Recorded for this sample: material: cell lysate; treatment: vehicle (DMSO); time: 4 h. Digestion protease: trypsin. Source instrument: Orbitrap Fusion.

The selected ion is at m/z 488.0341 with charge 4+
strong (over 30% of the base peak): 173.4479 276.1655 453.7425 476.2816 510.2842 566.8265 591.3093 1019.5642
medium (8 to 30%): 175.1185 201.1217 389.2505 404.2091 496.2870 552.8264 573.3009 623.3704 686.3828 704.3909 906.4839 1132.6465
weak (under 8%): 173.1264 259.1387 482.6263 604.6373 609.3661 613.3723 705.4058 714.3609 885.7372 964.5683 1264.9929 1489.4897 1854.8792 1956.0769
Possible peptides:
1. LVEHGRDVIILLDSITR (confidence 0.99)
Precursor error: -1.7 ppm; Cleavages seen: 10 of 16; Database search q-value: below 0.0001; Measured neutral mass: 1948.107 Da
Peaks accounted for: {"173.1264": "int. SI-CO", "175.1185": "y1", "201.1217": "int. SI", "259.1387": "y2-NH3", "276.1655": "y2", "389.2505": "y3", "404.2091": "b7++", "453.7425": "b8++", "476.2816": "y4", "510.2842": "b9++", "566.8265": "b10++", "573.3009": "y5-H2O", "591.3093": "y5", "623.3704": "b11++", "686.3828": "y6-H2O", "704.3909": "y6", "906.4839": "b8", "1019.5642": "b9", "1132.6465": "b10"}